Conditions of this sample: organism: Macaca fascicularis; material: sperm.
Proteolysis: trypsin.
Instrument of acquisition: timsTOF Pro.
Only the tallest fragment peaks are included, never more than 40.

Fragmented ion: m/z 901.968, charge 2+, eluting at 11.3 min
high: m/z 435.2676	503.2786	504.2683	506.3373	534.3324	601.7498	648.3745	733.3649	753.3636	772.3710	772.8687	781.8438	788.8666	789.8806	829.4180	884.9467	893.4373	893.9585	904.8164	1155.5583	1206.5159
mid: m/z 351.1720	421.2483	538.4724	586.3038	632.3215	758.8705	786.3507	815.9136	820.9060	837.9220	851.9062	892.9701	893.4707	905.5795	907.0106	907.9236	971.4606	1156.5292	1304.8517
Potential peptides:
1. LLAHVNPSTHTENELK (0.99)
Modified residues: none
Formula: C78H127N23O26
Bond coverage: 10 of 15
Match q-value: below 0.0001
Observed mass: 1801.921 Da
Marked peaks:
y4	503.2786
y5	632.3215
y6	733.3649
y8	971.4606
y10	1155.5583
y13++	753.3636
y14++	788.8666
b4	435.2676
b5	534.3324
b6	648.3745
b11++	586.3038
b14++	772.3710
a5	506.3373
p-H2O++	892.9701
p-NH3++	893.4373
internal HVN	351.1720
internal LAHV	421.2483
b14++ 13C	772.8687
p-H2O++ 13C	893.4707